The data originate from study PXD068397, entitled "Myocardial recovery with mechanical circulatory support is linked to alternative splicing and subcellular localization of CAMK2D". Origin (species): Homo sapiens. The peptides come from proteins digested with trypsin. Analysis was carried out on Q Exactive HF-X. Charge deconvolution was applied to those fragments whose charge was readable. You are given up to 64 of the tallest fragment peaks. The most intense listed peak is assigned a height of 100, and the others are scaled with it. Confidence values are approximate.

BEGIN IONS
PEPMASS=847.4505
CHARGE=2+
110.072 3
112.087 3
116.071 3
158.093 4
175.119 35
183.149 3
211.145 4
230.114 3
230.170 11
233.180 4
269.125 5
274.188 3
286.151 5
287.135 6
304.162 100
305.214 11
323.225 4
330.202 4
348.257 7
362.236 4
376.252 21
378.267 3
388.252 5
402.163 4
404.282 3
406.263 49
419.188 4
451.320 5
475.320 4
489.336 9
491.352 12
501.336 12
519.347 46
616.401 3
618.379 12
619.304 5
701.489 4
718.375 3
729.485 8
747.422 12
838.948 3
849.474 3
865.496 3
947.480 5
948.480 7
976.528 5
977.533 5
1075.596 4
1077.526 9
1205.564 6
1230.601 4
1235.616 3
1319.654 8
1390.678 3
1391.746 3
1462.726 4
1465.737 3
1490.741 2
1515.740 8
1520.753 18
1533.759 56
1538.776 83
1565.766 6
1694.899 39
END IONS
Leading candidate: (tmtpro)-ALEETQVSLDER
Estimated probability: 0.99
Elemental formula: C65[13C]7H121N17[15N]2O27
Intensity explained: 36%
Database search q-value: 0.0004
Source protein: Multimerin-2 (MMRN2, Q9H8L6)
Taxon: Homo sapiens
Residues whose order the peaks leave open: T5-Q6, S8-L9
Labelled peaks: 175.119 y(1), 304.162 y(2), 419.188 y(3), 619.304 y(5), 718.375 y(6), 947.480 y(8), 1205.564 y(10), 376.252 b(1), 489.336 b(2), 618.379 b(3), 747.422 b(4), 976.528 b(6), 1075.596 b(7), 158.093 y(1)-NH3, 286.151 y(2)-H2O, 287.135 y(2)-NH3, 402.163 y(3)-NH3, 348.257 a(1), 112.087 imm(R-NH3), 305.214 cleaved tag, 977.533 b(6) iso1